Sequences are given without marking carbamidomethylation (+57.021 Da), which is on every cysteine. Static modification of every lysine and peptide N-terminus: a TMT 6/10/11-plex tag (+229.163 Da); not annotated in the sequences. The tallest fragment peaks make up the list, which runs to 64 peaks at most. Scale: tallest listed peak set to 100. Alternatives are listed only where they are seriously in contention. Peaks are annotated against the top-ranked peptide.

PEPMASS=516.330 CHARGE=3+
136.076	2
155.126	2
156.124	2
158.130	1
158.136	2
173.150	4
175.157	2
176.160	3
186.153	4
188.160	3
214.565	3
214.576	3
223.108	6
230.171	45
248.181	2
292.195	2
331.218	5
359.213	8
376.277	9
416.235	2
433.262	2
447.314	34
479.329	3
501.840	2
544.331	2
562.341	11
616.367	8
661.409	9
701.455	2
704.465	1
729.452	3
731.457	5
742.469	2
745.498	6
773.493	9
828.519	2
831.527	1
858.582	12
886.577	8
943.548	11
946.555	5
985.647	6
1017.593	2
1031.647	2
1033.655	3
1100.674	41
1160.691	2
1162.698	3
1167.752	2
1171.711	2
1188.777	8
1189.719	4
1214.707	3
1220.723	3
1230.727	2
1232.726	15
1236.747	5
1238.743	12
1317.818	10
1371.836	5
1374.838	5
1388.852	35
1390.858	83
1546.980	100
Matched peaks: 376.277 y1, 447.314 y2, 562.341 y3, 661.409 y4, 1188.777 y7, 359.213 b1, 416.235 b2, 773.493 b3, 886.577 b4, 985.647 b5, 1100.674 b6, 1171.711 b7, 544.331 y3-H2O, 331.218 a1, 745.498 a3, 858.582 a4, 1546.980 parent, 230.171 tag ion
Best candidate: EGKIVDAK - near certain
PTMs: only the fixed ones | Chemical formula: C61[13C]12H126N13[15N]3O19 | Theoretical neutral mass: 1545.9699 Da | Bonds covered: 7 of 7 | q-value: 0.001 | Protein match: Histone-binding protein RBBP7 (RBBP7, Q16576) | Precursor neutral mass: 1545.968 Da

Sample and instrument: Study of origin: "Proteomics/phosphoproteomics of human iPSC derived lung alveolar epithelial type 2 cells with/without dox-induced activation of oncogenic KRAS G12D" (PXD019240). Species: Homo sapiens. Sample details: strain: iPSC line with NKX2-1 GFP and SFTPC tdTomato reporters; material: iPSC-derived alveolar epithelial type 2 cells; genotype: doxycycline-inducible KRAS G12D in AAVS1; extract: whole proteome; tmt mix: doxycycline vs vehicle. The proteins were cleaved with trypsin. The spectra were recorded on Q Exactive HF-X. Where isotope peaks gave a fragment's charge, it was converted to its singly charged m/z.